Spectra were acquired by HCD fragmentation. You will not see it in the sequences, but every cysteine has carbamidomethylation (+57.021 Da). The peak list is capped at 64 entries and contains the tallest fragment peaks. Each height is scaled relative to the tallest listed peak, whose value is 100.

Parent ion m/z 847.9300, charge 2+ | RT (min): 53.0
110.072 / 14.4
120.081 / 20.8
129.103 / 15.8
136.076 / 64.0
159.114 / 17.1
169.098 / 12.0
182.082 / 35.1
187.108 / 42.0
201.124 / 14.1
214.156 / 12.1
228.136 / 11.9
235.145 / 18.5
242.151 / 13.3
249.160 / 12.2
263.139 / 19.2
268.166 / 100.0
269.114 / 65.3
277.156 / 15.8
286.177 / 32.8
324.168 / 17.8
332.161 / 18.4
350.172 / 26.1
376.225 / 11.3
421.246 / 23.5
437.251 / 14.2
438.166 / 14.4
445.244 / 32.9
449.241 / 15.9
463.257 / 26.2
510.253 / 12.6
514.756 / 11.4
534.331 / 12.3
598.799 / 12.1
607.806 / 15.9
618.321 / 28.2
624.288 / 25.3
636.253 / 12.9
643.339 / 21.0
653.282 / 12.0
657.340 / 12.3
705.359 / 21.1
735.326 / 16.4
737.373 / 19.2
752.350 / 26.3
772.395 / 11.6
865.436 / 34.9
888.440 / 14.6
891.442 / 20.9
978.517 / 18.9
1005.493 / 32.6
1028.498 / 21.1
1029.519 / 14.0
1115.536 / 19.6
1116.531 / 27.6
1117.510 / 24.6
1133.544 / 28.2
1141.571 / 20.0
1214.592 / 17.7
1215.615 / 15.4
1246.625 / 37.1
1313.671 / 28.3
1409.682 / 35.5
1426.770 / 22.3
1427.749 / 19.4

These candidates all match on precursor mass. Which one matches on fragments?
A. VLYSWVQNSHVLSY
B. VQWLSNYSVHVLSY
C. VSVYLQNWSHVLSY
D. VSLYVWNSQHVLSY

Select C (VSVYLQNWSHVLSY). Matched b and y ions by option: 11 for A, 10 for B, 17 for C and 11 for D.

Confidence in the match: secure, 99%
Interpreted peaks:
m/z 110.072: immonium H
m/z 136.076: immonium Y
m/z 159.114: a2
m/z 169.098: b2-H2O
m/z 182.082: y1
m/z 187.108: b2
m/z 201.124: int LS
m/z 214.156: int LQ-CO
m/z 235.145: int VY-CO
m/z 242.151: int LQ
m/z 249.160: int YL-CO
m/z 263.139: int VY
m/z 268.166: b3-H2O
m/z 269.114: y2
m/z 277.156: int YL
m/z 286.177: b3
m/z 324.168: int SHV
m/z 332.161: int SVY-H2O
m/z 350.172: int SVY
m/z 376.225: int VYL
m/z 421.246: a4
m/z 437.251: int SHVL
m/z 449.241: b4
m/z 463.257: y4-H2O
m/z 598.799: b10-H2O^2+
m/z 607.806: b10^2+
m/z 618.321: y5
m/z 657.340: b11^2+
m/z 705.359: y6
m/z 891.442: y7
m/z 1005.493: y8
m/z 1115.536: y9-H2O
m/z 1133.544: y9
m/z 1214.592: b10
m/z 1246.625: y10
m/z 1313.671: b11
m/z 1409.682: y11
m/z 1426.770: b12